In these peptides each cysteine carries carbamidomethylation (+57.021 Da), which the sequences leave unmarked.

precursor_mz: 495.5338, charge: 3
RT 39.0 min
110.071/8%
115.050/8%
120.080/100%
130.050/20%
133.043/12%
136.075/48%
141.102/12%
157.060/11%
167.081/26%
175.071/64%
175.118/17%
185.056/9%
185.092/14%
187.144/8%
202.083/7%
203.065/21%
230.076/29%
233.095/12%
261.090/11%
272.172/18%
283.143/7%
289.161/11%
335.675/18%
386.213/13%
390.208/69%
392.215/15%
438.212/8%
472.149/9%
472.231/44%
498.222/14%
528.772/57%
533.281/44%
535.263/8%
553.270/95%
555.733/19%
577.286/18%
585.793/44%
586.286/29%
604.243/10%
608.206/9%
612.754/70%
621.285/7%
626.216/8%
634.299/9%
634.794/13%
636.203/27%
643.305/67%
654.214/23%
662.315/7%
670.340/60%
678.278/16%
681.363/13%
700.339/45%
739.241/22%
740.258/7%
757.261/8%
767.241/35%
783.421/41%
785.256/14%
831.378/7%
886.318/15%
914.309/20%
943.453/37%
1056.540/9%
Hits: {"EMNDAAMFYTNR with a sodium ion in place of a proton (+21.982 Da) (unlocalised)": "probable"}
Protein match: Adenylyl cyclase-associated protein 1 (CAP1, Q01518); Location: 156-167; Taxon: Homo sapiens; Precursor neutral mass: 1483.580 Da
Fragment assignments: 175.118 = y1; 289.161 = y2; 390.208 = y3; 553.270 = y4; 700.339 = y5; 831.378 = y6; 555.733 = y9(2+); 612.754 = y10(2+); 678.278 = y11(2+); 261.090 = b2; 654.214 = b6; 785.256 = b7; 535.263 = y4-18; 604.243 = y10-17(2+); 636.203 = b6-18; 767.241 = b7-18; 914.309 = b8-18; 233.095 = a2; 626.216 = a6; 757.261 = a7; 120.080 = imm F; 136.075 = imm Y

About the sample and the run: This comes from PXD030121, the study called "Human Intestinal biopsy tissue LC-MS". Source species: Homo sapiens. Conditions of this sample: material: colon biopsy tissue; clinical group: severe ulcerative colitis; treatment: none (no infliximab history). Protein digestion was performed with trypsin. Data were collected with HCD fragmentation on Orbitrap Exploris 480.